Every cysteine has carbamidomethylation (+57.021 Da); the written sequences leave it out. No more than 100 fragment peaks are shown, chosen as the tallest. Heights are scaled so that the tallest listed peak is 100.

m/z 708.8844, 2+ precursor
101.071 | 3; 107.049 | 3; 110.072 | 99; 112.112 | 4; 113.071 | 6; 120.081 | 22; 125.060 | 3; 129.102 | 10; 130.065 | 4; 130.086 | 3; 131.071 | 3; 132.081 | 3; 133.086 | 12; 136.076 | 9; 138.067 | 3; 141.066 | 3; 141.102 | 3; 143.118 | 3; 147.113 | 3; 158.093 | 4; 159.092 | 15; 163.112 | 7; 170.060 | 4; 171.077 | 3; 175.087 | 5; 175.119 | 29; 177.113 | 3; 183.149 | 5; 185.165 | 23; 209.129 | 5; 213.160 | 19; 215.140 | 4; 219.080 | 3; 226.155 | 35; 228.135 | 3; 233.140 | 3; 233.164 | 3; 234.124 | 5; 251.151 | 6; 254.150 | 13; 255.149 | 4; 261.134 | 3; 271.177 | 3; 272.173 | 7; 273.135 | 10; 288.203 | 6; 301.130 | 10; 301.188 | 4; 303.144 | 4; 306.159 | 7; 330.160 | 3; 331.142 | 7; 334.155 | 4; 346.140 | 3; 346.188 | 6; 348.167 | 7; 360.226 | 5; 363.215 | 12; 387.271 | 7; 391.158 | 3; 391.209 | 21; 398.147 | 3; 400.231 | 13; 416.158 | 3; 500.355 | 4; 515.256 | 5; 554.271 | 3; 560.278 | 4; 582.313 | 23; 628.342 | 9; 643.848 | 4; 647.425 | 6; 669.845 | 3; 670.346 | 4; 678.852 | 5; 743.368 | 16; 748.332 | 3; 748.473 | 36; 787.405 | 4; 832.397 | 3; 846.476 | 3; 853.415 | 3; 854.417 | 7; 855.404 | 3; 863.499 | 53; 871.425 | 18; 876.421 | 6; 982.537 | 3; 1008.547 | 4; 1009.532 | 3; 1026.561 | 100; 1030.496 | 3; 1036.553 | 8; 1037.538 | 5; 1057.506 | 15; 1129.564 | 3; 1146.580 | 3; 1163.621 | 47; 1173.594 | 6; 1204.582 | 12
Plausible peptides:
1. (+26.02)-NLHYDTFLVIR, probability 0.90
Mods: an acetaldehyde adduct on the N-terminus
Theoretical neutral mass: 1415.7561 Da
Mass error: -1.3 ppm
Intensity explained: 64%
Cleavages seen: 10 of 10
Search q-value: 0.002
Species: Homo sapiens
Neutral mass: 1415.754 Da
Order not shown by the fragments: none
What each peak is: imm(H) (110.072), a1 (113.071), imm(F) (120.081), imm(Y) (136.076), b1 (141.066), y1-NH3 (158.093), y1 (175.119), internal LV-CO (185.165), internal LV (213.160), a2 (226.155), internal LH (251.151), b2 (254.150), y2-NH3 (271.177), internal HY-CO (273.135), y2 (288.203), internal HY (301.130), internal FLV (360.226), a3 (363.215), y3 (387.271), b3 (391.209), internal HYD (416.158), y4 (500.355), b4 (554.271), y9++ (582.313), y5 (647.425), y6 (748.473), y7-NH3 (846.476), y7 (863.499), y8-H2O (1008.547), y8-NH3 (1009.532), y8 (1026.561), b8 (1030.496), b9 (1129.564), y9 (1163.621)

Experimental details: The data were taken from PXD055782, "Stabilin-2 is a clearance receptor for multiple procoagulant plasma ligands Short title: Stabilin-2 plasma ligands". The material is from Homo sapiens. The sample: material: cultured cells incubated with human plasma; treatment: human plasma and biotin (TurboID proximity labeling); extract: streptavidin pull-down of biotinylated proteins. enzyme=trypsin. Measured on Q Exactive (HCD).